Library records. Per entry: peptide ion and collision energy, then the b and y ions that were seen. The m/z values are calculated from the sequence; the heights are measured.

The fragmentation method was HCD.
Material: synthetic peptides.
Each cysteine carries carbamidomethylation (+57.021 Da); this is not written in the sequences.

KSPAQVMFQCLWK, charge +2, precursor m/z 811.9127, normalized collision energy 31
147.113	35 <y1>
216.134	20 <b2>
333.192	65 <y2>
446.276	15 <y3>
512.283	5 <b5>
589.278	10 <b10(2+)>
606.307	30 <y4>
704.349	65 <y11(2+)>
734.365	30 <y5>
738.860	10 <b12(2+)>
747.865	20 <y12(2+)>
881.434	60 <y6>
1012.474	100 <y7>
1017.519	10 <b9>
1111.543	70 <y8>
1177.549	10 <b10>
1239.601	35 <y9>
1290.633	20 <b11>
1310.638	30 <y10>
1407.691	50 <y11>
1494.723	25 <y12>

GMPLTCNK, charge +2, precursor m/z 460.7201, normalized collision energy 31
147.113	6 <y1>
189.069	5 <b2>
261.156	4 <y2>
366.689	100 <y6(2+)>
421.186	7 <y3>
522.234	42 <y4>
635.318	24 <y5>
732.371	44 <y6>

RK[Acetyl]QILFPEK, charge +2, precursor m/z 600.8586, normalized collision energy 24
147.113	14 <y1>
276.155	2 <y2>
341.224	4 <b5(2+)>
373.208	76 <y3>
414.758	2 <b6(2+)>
463.285	1 <b7(2+)>
520.277	17 <y4>
568.357	6 <b4>
633.361	4 <y5>
681.441	24 <b5>
828.509	100 <b6>
1054.604	23 <b8>